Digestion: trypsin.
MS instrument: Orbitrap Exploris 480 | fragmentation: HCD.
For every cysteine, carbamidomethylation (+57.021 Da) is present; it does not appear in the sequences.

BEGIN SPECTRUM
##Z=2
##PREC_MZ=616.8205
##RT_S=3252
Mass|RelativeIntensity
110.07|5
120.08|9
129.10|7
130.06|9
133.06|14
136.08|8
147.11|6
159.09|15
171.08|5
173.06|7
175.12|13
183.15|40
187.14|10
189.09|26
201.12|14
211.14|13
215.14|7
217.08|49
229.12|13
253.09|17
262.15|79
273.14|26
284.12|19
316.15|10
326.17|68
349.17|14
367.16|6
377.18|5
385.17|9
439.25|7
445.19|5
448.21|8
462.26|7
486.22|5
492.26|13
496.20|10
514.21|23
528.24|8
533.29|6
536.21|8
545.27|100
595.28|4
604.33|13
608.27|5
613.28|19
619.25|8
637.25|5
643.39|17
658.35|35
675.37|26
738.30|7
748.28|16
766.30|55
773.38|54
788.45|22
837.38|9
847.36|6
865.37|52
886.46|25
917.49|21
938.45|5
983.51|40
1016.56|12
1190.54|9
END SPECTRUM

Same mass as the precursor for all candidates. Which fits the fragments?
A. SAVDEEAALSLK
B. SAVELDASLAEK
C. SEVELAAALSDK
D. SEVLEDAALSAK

The peptide is SEVELAAALSDK (C).

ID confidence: confident
Assigned peaks:
y1-H2O: 129.10
y1: 147.11
a2: 189.09
b2: 217.08
b3: 316.15
y3: 349.17
b4: 445.19
y4: 462.26
y5: 533.29
y6: 604.33
y7: 675.37
y8: 788.45
y9: 917.49
y10: 1016.56
Looks chimeric with: DHPGETEVPLDLPADSR, charge 3, m/z 616.63; its peaks: y1 175.12, b2 253.09, y2 262.15, y4 448.21, b5 536.21, y5 545.27, b6 637.25, y6 658.35, b7 766.30, y7 773.38, b8 865.37, y8 886.46, y9 983.51